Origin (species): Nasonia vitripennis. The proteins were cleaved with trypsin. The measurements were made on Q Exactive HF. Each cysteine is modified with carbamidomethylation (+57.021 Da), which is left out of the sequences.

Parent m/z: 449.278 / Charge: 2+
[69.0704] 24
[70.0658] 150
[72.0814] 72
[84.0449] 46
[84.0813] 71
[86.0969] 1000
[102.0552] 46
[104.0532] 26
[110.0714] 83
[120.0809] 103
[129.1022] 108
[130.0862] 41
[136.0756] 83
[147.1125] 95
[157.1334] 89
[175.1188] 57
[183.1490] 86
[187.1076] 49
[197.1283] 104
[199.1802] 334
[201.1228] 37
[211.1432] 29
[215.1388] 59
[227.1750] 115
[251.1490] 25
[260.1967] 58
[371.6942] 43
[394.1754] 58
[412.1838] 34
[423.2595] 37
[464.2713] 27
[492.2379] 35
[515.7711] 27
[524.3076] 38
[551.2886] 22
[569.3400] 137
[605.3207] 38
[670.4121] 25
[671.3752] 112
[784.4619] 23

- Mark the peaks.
  147.1125 [y1 +K], 260.1967 [y2 +L], 423.2595 [y3 +Y], 524.3076 [y4 +T], 671.3752 [y5 +F], 784.4619 [y6 +L], 227.1750 [b2 +IL], 129.1022 [y1-18], 130.0862 [y1-17], 199.1802 [a2], 394.1754 [int FTY-18], 412.1838 [int FTY], 84.0813 [immonium K-17], 86.0969 [immonium L/I], 120.0809 [immonium F], 136.0756 [immonium Y]

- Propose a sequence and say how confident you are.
  ILFTYLK
Confidence in the match: very strong